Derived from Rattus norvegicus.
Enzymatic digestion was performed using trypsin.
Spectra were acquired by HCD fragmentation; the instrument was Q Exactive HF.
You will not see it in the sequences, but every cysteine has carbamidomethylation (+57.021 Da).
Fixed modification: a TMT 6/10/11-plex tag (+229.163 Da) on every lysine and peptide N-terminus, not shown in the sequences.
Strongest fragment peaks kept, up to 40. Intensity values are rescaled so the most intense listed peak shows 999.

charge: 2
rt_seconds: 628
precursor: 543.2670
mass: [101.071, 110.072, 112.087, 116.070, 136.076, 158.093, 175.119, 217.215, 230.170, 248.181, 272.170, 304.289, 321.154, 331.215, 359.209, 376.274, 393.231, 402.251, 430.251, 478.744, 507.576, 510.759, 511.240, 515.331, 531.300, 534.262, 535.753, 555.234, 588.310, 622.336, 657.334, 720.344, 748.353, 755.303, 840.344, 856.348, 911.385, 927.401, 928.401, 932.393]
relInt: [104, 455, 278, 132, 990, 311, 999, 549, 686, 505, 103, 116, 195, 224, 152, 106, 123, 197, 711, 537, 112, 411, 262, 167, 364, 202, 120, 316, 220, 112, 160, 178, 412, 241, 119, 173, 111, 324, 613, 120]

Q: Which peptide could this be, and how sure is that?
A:
1. TAEGCYR [confident]

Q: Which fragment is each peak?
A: immonium R-NH3 (112.087) | immonium Y (136.076) | y1-NH3 (158.093) | y1 (175.119) | whole tag (230.170) | y2-NH3 (321.154) | b1 (331.215) | b2 (402.251) | b3 (531.300) | precursor-H2O²⁺ (534.262) | y4 (555.234) | b4 (588.310) | b5 (748.353) | y6 (755.303)